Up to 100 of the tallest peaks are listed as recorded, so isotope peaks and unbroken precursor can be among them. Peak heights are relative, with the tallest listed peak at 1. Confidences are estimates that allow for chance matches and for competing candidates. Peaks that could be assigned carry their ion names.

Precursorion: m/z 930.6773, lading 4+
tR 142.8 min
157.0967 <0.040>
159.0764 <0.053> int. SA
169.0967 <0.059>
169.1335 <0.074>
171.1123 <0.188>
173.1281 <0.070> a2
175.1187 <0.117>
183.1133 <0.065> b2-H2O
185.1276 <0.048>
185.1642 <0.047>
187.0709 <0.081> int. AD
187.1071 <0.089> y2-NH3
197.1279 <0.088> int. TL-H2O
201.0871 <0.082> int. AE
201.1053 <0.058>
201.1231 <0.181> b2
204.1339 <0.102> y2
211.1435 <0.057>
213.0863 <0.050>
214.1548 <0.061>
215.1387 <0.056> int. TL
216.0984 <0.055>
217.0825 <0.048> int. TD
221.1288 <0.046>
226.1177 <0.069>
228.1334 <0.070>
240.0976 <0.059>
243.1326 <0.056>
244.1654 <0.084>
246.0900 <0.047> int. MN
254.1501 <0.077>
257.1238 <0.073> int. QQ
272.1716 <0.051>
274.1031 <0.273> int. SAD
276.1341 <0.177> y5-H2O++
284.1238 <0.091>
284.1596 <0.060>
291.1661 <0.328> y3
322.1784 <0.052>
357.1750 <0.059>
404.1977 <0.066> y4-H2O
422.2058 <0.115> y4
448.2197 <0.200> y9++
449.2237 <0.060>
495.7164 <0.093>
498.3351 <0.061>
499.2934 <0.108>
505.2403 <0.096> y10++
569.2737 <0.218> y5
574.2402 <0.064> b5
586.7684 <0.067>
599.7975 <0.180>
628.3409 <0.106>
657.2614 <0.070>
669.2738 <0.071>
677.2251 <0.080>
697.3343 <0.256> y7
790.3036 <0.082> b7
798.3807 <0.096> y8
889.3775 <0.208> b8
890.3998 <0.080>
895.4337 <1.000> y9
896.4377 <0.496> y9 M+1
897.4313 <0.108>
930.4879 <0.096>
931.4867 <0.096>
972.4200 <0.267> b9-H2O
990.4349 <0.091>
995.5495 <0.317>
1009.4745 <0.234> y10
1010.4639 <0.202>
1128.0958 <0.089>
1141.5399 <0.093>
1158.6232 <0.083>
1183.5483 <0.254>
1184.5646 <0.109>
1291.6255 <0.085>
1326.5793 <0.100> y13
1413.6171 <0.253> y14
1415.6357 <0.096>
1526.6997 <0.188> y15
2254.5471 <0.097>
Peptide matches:
1. ISDEETDVTLSADAETFQQILSGEMNPTGAFMSGK [90%]
Modified residues: none
Molecular formula: C157H247N39O61S2
Theoretical neutral mass: 3718.6866 Da
Error: -1.7 ppm
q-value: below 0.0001
Protein's organism: Ruegeria pomeroyi
Measured neutral mass: 3718.680 Da
Order taken from the database: I1-S2, D3-E5, T6-D7, T9-I20, G23-M25, G29-A30, G34-K35

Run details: Species in the dataset: Alteromonas macleodii and Ruegeria pomeroyi DSS-3. Sample details: strain: DSS-3; material: cells; medium: acetate. Proteolytic enzyme: trypsin. Measured on Orbitrap Fusion.